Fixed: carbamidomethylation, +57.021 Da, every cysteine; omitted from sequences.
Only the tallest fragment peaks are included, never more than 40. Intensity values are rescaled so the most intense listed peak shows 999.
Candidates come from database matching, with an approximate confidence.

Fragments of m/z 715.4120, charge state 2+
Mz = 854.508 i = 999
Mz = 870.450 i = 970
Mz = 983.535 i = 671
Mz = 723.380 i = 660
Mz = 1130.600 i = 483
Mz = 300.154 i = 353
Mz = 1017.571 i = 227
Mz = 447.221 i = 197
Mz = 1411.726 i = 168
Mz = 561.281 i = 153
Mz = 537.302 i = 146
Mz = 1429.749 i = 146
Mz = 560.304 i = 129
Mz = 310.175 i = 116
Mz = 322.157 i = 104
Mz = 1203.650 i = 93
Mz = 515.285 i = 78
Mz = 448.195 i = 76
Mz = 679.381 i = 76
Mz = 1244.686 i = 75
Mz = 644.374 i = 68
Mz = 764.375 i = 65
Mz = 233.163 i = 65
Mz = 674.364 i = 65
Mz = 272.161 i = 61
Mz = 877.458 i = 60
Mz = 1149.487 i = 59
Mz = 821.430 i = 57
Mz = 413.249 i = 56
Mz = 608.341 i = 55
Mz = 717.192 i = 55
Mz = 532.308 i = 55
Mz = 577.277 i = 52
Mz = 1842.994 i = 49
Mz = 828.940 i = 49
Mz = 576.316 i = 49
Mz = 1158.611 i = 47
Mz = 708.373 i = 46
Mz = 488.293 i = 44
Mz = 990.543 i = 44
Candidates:
#1 LIWYPLNLLER [0.90]
Modified residues: none; Formula: C70H108N16O16; Precursor mass error: -2.4 ppm; Explained intensity: 20%; Bonds covered: 4 of 10; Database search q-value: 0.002; Protein match: Translation initiation factor eIF2B subunit gamma (Eif2b3, B1AUN2); Organism: Mus musculus; Specificity: one end was not made by the enzyme
Peak annotations:
Mz = 854.508 i = 999 ann = y7
Mz = 870.450 i = 970 ann = none
Mz = 983.535 i = 671 ann = none
Mz = 723.380 i = 660 ann = none
Mz = 1130.600 i = 483 ann = none
Mz = 300.154 i = 353 ann = none
Mz = 1017.571 i = 227 ann = y8
Mz = 447.221 i = 197 ann = none
Mz = 1411.726 i = 168 ann = none
Mz = 561.281 i = 153 ann = none
Mz = 537.302 i = 146 ann = none
Mz = 1429.749 i = 146 ann = none
Mz = 560.304 i = 129 ann = none
Mz = 310.175 i = 116 ann = none
Mz = 322.157 i = 104 ann = none
Mz = 1203.650 i = 93 ann = y9
Mz = 515.285 i = 78 ann = none
Mz = 448.195 i = 76 ann = none
Mz = 679.381 i = 76 ann = none
Mz = 1244.686 i = 75 ann = none
Mz = 644.374 i = 68 ann = y5
Mz = 764.375 i = 65 ann = none
Mz = 233.163 i = 65 ann = none
Mz = 674.364 i = 65 ann = none
Mz = 272.161 i = 61 ann = none
Mz = 877.458 i = 60 ann = none
Mz = 1149.487 i = 59 ann = none
Mz = 821.430 i = 57 ann = none
Mz = 413.249 i = 56 ann = none
Mz = 608.341 i = 55 ann = none
Mz = 717.192 i = 55 ann = none
Mz = 532.308 i = 55 ann = none
Mz = 577.277 i = 52 ann = none
Mz = 1842.994 i = 49 ann = none
Mz = 828.940 i = 49 ann = none
Mz = 576.316 i = 49 ann = b4
Mz = 1158.611 i = 47 ann = none
Mz = 708.373 i = 46 ann = none
Mz = 488.293 i = 44 ann = none
Mz = 990.543 i = 44 ann = none

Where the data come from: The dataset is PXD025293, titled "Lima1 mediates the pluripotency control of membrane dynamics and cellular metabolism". Taxon: Mus musculus. Recorded for this sample: treatment: proximity-dependent biotinylation of Lima1 interactors; extract: anti-biotin antibody enrichment of biotinylated peptides. Protease used: trypsin. Instrument | timsTOF Pro. These are deconvoluted peaks, so an ion of higher charge, the precursor included, can appear at its 1+ m/z.